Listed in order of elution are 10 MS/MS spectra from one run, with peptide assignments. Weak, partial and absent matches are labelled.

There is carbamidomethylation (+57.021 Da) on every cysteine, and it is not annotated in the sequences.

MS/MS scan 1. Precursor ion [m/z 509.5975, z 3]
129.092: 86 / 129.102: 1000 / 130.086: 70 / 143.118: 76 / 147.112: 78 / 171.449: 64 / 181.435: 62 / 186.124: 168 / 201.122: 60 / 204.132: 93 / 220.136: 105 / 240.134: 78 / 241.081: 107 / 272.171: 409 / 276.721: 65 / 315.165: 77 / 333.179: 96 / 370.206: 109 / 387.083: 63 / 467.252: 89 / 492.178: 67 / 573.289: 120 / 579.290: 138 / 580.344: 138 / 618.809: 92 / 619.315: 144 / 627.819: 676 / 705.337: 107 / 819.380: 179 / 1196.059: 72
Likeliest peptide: SGKPPLQNN[Deamidated]EKEGK
Estimated confidence: 0.85
Next best: SGKPPLQN[Deamidated]NEKEGK (0.05)
PTMs: deamidation on N9
Formula: C64H107N19O24
Cleavages seen: 9 of 13
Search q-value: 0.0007
Interpreted peaks, taking the likeliest candidate: 147.112 is y1, 204.132 is y2, 333.179 is y3, 705.337 is y6, 819.380 is y7, 579.290 is y10^2+, 627.819 is y11^2+, 370.206 is b4, 467.252 is b5, 580.344 is b6, 129.102 is y1-18, 130.086 is y1-17, 186.124 is y2-18, 315.165 is y3-18, 573.289 is y5-17, 618.809 is y11-18^2+

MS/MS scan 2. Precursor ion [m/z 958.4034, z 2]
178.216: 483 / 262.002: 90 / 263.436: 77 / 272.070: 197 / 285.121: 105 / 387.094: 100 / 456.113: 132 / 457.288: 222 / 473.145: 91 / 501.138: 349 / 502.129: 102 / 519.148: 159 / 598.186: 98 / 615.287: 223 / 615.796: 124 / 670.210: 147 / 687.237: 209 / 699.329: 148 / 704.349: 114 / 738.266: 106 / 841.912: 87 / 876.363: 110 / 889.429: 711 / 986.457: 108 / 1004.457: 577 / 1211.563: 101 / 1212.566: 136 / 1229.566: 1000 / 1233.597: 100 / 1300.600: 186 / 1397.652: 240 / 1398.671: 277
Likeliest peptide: ECDNPAPQN[Deamidated]GGASCPGRK
Estimated confidence: 0.90
PTMs: deamidation on N9
Formula: C74H118N26O30S2
Cleavages seen: 7 of 17
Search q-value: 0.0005
Interpreted peaks: 457.288 is y4, 704.349 is y6, 889.429 is y9, 1004.457 is y10, 1229.566 is y12, 615.287 is y12^2+, 1300.600 is y13, 1397.652 is y14, 699.329 is y14^2+, 519.148 is b4, 687.237 is b6, 986.457 is y10-18, 1211.563 is y12-18, 272.070 is b2-18, 387.094 is b3-18, 501.138 is b4-18, 502.129 is b4-17, 598.186 is b5-18, 670.210 is b6-17, 1212.566 is y12-18 iso1

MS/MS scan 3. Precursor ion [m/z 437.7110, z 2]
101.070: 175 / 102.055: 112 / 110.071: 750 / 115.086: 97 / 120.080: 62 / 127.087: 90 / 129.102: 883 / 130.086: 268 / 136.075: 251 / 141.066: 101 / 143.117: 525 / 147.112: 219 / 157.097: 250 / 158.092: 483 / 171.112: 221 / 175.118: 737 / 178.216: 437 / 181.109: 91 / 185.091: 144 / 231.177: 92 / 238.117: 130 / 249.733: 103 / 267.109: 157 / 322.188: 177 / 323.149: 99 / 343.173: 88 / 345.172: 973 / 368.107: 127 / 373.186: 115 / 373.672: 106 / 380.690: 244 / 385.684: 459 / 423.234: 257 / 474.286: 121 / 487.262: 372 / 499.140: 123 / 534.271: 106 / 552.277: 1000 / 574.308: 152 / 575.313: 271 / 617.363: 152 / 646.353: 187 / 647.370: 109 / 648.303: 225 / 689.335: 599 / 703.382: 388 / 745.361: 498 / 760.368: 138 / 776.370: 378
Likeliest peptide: NAHETFR
Estimated confidence: 0.99
PTMs: none
Formula: C37H55N13O12
Cleavages seen: 6 of 6
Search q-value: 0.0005
Interpreted peaks: 175.118 is y1, 322.188 is y2, 423.234 is y3, 552.277 is y4, 689.335 is y5, 345.172 is y5^2+, 760.368 is y6, 380.690 is y6^2+, 323.149 is b3, 534.271 is y4-18, 158.092 is a2, 267.109 is int. HE, 102.055 is imm. E, 110.071 is imm. H, 120.080 is imm. F

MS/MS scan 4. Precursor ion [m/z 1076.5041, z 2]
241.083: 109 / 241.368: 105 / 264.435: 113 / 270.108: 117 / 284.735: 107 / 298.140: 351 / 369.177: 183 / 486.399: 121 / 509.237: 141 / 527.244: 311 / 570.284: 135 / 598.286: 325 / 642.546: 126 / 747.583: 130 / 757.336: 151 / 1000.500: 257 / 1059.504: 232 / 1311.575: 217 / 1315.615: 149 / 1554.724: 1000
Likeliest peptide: APAESAAPAAGEEPSKEEGEPK
Estimated confidence: 0.60
Next best: something else (0.40)
Interpreted peaks: 1000.500 is y9, 1315.615 is y12, 1554.724 is y15, 369.177 is b4, 527.244 is b6, 598.286 is b7, 509.237 is b6-18, 298.140 is int. PAE

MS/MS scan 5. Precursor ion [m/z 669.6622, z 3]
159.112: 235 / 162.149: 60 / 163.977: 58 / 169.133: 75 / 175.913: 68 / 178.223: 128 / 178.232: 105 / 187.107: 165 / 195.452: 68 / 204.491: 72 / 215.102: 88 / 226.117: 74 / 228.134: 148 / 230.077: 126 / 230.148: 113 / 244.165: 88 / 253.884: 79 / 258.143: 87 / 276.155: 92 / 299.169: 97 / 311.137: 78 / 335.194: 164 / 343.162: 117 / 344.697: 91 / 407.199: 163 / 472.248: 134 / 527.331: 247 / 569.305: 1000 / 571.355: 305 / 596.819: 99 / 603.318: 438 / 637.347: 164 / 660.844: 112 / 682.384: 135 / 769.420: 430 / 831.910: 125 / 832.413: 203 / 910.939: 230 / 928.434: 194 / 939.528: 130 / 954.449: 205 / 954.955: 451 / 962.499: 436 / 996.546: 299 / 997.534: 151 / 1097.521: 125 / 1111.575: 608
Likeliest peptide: VSGTTSN[Ammonia-loss]GETKPVYPVMEK
Estimated confidence: 0.35
Next best: something else (0.65)
Interpreted peaks: 276.155 is y2, 407.199 is y3, 603.318 is y5, 962.499 is y8, 660.844 is y11^2+, 831.910 is y15^2+, 910.939 is y17^2+, 954.449 is y18^2+, 187.107 is b2, 258.143 is y2-18, 226.117 is b3-18, 159.112 is a2, 832.413 is y15^2+ iso1, 954.955 is y18^2+ iso1

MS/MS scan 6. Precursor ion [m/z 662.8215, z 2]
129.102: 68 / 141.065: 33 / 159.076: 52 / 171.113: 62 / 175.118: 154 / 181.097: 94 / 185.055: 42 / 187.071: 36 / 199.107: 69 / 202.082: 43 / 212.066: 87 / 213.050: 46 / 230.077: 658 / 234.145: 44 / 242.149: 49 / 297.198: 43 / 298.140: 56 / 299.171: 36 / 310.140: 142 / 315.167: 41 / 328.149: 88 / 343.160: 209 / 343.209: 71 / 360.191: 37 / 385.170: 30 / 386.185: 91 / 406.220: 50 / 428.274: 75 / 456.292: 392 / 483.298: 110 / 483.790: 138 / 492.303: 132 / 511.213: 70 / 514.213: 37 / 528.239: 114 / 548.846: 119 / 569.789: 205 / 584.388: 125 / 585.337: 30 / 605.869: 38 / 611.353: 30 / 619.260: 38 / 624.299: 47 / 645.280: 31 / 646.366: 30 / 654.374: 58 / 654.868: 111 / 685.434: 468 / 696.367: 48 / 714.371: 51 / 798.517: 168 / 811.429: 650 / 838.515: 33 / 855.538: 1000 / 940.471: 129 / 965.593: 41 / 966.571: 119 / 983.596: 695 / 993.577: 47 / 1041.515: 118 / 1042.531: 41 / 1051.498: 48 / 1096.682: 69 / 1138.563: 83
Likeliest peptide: GEPTEPEIEARP
Estimated confidence: 0.98
PTMs: none
Formula: C56H89N15O22
Cleavages seen: 7 of 11
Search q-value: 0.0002
Interpreted peaks: 343.209 is y3, 585.337 is y5, 714.371 is y6, 811.429 is y7, 406.220 is y7^2+, 940.471 is y8, 1041.515 is y9, 1138.563 is y10, 569.789 is y10^2+, 187.071 is b2, 385.170 is b4, 514.213 is b5, 696.367 is y6-18, 159.076 is a2

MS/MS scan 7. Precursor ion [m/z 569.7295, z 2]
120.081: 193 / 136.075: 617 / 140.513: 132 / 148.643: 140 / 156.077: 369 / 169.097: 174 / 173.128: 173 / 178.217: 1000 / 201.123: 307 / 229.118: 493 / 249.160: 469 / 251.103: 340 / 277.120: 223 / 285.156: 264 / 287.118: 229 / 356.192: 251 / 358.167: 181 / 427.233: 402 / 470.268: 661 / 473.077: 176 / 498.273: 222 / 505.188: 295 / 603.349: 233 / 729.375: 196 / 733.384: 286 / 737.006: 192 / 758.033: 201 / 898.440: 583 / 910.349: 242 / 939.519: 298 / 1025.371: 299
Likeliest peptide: IDEFESMMH
Estimated confidence: 0.99
PTMs: none
Formula: C48H71N11O17S2
Cleavages seen: 6 of 8
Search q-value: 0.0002
Interpreted peaks: 156.077 is y1, 287.118 is y2, 505.188 is y4, 910.349 is y7, 1025.371 is y8, 229.118 is b2, 358.167 is b3, 201.123 is a2, 120.081 is imm. F

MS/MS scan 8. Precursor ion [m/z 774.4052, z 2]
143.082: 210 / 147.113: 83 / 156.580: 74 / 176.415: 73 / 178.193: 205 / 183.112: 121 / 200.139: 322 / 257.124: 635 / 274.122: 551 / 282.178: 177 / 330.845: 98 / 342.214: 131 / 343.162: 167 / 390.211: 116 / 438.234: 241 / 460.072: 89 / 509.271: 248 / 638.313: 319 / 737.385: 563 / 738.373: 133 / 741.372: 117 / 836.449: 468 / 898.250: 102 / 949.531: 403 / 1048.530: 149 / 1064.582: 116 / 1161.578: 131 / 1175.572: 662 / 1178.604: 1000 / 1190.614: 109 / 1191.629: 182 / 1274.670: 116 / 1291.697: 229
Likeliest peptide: AANLNN[Deamidated]LVVEAYQK
Estimated confidence: 0.65
Next best: AANLN[Deamidated]NLVVEAYQK (0.30)
Interpreted peaks, taking the likeliest candidate: 147.113 is y1, 438.234 is y3, 509.271 is y4, 638.313 is y5, 737.385 is y6, 836.449 is y7, 949.531 is y8, 1178.604 is y10, 1291.697 is y11, 143.082 is b2, 257.124 is b3, 1161.578 is y10-17, 1274.670 is y11-17, 343.162 is int. LNN[Deamidated]

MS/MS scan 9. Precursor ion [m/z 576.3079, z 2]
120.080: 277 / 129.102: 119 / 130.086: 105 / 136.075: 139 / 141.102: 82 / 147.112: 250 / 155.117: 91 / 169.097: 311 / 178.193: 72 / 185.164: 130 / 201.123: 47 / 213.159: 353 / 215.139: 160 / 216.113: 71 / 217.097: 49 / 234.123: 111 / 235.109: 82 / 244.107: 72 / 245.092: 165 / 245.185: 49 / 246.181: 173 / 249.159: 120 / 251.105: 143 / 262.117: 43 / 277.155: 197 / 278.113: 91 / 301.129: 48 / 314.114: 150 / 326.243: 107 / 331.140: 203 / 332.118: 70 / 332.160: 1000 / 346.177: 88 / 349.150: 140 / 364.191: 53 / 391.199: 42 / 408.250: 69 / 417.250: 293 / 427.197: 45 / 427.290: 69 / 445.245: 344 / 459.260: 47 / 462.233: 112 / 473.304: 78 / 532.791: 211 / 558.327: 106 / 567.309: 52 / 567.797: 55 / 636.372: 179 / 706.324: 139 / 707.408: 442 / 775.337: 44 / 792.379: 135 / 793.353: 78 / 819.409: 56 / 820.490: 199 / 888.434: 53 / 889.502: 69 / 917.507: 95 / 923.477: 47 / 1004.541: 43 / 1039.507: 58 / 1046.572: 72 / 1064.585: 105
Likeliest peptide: N[Ammonia-loss]FSIAYNIVK
Estimated confidence: 0.65
Next best: something else (0.35)
Interpreted peaks: 147.112 is y1, 246.181 is y2, 473.304 is y4, 636.372 is y5, 707.408 is y6, 820.490 is y7, 245.092 is b2, 793.353 is b7, 129.102 is y1-18, 130.086 is y1-17, 314.114 is b3-18, 427.197 is b4-18, 775.337 is b7-18, 217.097 is a2, 567.797 is precursor-17^2+, 349.150 is int. AYN, 391.199 is int. YNI, 462.233 is int. IAYN, 120.080 is imm. F, 136.075 is imm. Y

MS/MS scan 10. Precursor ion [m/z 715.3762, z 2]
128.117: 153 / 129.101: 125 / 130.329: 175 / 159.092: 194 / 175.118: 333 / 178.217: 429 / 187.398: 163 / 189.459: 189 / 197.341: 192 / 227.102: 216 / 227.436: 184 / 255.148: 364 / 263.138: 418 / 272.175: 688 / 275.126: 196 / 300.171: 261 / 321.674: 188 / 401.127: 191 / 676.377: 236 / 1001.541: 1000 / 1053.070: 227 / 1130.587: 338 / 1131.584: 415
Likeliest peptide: WLEPEVLFSGPR
Estimated confidence: 0.85
Next best: something else (0.15)
PTMs: none
Formula: C68H100N16O18
Cleavages seen: 5 of 11
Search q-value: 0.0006
Interpreted peaks: 175.118 is y1, 272.175 is y2, 676.377 is y6, 1001.541 is y9, 1130.587 is y10, 300.171 is b2, 255.148 is y2-17, 227.102 is int. EP, 159.092 is imm. W, 1131.584 is y10 iso1

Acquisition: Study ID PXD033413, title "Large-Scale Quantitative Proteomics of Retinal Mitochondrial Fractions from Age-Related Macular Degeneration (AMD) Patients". Source species: Homo sapiens. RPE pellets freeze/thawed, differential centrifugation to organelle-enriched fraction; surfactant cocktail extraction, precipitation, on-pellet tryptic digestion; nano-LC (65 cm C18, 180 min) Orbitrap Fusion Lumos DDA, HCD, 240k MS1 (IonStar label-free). Experimental condition: material: retinal pigment epithelium, organelle-enriched fraction; clinical group: early AMD (Minnesota Grading System stage 2). enzyme=trypsin. Instrument = Orbitrap Fusion Lumos.